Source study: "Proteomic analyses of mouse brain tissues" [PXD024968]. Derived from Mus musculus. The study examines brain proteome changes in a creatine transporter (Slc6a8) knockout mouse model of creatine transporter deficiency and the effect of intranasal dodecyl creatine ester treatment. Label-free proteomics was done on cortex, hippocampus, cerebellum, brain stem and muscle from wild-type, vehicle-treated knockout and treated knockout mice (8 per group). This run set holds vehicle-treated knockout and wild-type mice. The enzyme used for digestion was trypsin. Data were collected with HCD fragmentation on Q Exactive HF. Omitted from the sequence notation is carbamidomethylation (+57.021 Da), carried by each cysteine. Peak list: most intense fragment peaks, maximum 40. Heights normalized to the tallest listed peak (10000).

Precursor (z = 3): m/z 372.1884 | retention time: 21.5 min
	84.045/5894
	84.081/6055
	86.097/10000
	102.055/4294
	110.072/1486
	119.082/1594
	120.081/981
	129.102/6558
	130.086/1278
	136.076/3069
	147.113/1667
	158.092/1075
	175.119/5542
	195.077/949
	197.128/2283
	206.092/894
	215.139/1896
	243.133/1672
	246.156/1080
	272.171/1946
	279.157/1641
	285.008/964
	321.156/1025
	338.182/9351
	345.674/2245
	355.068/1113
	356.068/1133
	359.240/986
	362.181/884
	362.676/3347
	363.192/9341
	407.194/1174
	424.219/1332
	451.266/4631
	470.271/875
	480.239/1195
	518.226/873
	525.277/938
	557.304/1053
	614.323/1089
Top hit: KYDQELYR, probability 0.99
PTMs: none
Calculated mass: 1113.5455 Da
Intensity explained: 50%
Source protein: Ryanodine receptor 1 (Ryr1, E9PZQ0)
Neutral mass: 1113.543 Da
What each peak is:
86.10,L/I immonium
338.18,y2
84.08,K-NH3 immonium
84.05,E-H2O immonium
175.12,y1
451.27,y3
102.06,E immonium
136.08,Y immonium
407.19,b3
158.09,y1-NH3
321.16,y2-NH3
518.23,b4-NH3